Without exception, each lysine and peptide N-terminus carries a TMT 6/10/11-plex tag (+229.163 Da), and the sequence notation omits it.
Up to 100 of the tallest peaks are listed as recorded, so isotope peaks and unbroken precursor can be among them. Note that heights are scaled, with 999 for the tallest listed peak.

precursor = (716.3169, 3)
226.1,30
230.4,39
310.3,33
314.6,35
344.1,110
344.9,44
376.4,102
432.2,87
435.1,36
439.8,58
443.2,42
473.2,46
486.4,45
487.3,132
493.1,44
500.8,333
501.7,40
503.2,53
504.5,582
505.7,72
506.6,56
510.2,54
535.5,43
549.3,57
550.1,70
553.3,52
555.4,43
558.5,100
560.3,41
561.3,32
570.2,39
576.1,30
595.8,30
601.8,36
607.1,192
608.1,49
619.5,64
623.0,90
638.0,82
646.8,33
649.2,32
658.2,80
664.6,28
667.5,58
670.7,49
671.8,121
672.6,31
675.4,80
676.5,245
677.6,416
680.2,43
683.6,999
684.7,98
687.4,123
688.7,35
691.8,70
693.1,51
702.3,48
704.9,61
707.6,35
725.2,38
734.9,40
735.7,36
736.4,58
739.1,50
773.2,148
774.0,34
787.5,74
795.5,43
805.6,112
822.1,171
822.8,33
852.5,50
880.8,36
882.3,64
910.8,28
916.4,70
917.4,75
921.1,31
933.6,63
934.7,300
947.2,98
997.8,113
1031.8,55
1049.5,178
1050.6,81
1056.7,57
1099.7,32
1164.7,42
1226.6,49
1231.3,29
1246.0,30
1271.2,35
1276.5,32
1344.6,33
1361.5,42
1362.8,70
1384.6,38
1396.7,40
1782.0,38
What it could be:
1. WRDES[Phospho]DDEEGDQK (prob. 0.99)
Mods: phosphorylation on S5; Formula: C80[13C]8H134N21[15N]2O37P; Calculated mass: 2145.9258 Da; Precursor error: +1.4 ppm; Explained intensity: 54%; Bonds covered: 9 of 12; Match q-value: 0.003; Source protein: Cytosolic Prostaglandin E synthase (cPges, Q9VH95); Position in protein: 112-124; Measured neutral mass: 2145.929 Da; Order not fixed by the main ion series: W1-D3, E4-S5
Peaks accounted for: b3++ = 344.1 | y1 = 376.4 | y2-H2O = 486.4 | y2-NH3 = 487.3 | b6-H3PO4++ = 500.8 | y2 = 504.5 | y2 isotope = 505.7 | b2-NH3 = 555.4 | b7-H3PO4++ = 558.5 | b7++ = 607.1 | y3 = 619.5 | b8-H3PO4++ = 623.0 | b8++ = 671.8 | y4 = 676.5 | p-H3PO4+++ = 683.6 | b3 or b9-H3PO4++ = 687.4 | b9++ = 736.4 | b11-H3PO4++ = 773.2 | y5-H2O = 787.5 | y5 = 805.6 | b11++ = 822.1 | y6 = 934.7 | y7 = 1049.5 | y7 isotope = 1050.6 | y8 = 1164.7 | y10-H3PO4 = 1362.8

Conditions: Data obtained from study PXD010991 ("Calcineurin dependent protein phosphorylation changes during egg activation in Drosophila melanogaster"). This sample is of Drosophila melanogaster origin. Sample conditions: material: mature oocytes and activated unfertilized eggs (mixed in TMT set); extract: global proteome (high-pH reversed-phase fractions combined); mixed conditions: control and calcineurin-perturbed germline, oocyte and activated egg. Digestion protease: trypsin. Data acquired on Orbitrap Fusion. Fragments were measured at unit resolution, so match them within 0.5 m/z.